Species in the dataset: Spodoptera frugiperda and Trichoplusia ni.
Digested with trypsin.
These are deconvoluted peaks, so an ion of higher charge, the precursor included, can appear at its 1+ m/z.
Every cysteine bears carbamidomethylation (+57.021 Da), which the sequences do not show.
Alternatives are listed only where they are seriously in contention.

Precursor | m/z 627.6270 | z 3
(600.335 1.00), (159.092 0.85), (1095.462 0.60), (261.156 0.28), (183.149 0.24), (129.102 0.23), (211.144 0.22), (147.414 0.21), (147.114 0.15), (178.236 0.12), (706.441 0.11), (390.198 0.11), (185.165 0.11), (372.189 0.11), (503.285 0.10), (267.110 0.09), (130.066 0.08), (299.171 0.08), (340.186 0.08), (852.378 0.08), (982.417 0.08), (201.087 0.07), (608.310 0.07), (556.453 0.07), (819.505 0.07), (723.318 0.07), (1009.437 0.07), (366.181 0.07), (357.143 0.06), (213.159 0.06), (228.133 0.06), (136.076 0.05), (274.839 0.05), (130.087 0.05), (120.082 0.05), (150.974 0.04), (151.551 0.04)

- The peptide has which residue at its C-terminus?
  It is lysine (K).

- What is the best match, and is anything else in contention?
  IVEHEDEENWPLENK
ID confidence: high, 99%
Not ruled out: none found

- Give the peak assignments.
  y1-H2O+ 129.102; y1-NH3+ 130.087; y1+ 147.114; imm W 159.092; PL-CO internal 183.149; a2+ 185.165; PL internal 211.144; b2+ 213.159; y2+ 261.156; EH internal 267.110; PLE internal 340.186; VEH internal 366.181; y3-H2O+ 372.189; y3+ 390.198; y4+ 503.285; y5+ 600.335; b5+ 608.310; b6+ 723.318; b7+ 852.378; b9+ 1095.462

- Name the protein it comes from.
  Ras-specific guanine nucleotide-releasing factor RalGPS2 isoform X1 (LOC118270069, A0A9R0EL15, Spodoptera frugiperda), residues 15 to 29 (not unique: other genes encoding it, 1).

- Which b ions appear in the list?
  b2, b5, b6, b7 and b9.